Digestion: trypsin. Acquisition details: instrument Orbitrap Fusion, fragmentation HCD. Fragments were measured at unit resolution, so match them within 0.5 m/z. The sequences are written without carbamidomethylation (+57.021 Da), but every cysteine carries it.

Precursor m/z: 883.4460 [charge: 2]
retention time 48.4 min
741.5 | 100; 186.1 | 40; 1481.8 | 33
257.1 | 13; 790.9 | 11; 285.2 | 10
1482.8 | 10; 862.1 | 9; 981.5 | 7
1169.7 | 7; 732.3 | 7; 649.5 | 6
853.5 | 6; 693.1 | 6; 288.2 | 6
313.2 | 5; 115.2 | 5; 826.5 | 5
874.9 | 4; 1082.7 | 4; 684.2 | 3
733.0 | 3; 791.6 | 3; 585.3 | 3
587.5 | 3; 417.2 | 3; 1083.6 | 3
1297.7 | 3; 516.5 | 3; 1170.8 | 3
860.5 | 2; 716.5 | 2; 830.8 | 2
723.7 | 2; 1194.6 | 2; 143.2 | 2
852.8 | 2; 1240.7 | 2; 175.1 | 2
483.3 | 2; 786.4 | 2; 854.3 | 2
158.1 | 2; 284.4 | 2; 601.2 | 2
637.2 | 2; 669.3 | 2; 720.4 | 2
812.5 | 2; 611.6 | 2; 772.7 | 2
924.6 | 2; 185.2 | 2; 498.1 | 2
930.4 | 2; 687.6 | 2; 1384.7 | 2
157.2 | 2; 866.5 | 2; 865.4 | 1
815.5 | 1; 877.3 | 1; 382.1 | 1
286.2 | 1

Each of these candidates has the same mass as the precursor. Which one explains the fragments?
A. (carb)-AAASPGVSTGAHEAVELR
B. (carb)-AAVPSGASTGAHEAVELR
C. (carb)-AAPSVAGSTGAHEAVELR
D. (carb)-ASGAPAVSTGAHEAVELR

B
The counts of b and y ions that match are 19 for A, 26 for B, 19 for C and 16 for D.

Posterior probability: 0.85
Marked peaks:
y1 +R 175.1
y2 +L 288.2
y3 +E 417.2
y4 +V 516.5
y5 +A 587.5
y6 +E 716.5
y7 +H 853.5
y8 +A 924.6
y9 +G 981.5
y10 +T 1082.7
y11 +S 1169.7
y11 2+ 585.3
y12 +A 1240.7
y13 +G 1297.7
y13 2+ 649.5
y14 2+ +S 693.1
y15 +P 1481.8
y15 2+ 741.5
y16 2+ +V 790.9
y17 2+ +A 826.5
b1 +(carb)-A 115.2
b2 +A 186.1
b3 +V 285.2
b8 684.2
a3 257.1
y7 isotope 854.3
y10 isotope 1083.6
y11 isotope 1170.8
y15 isotope 1482.8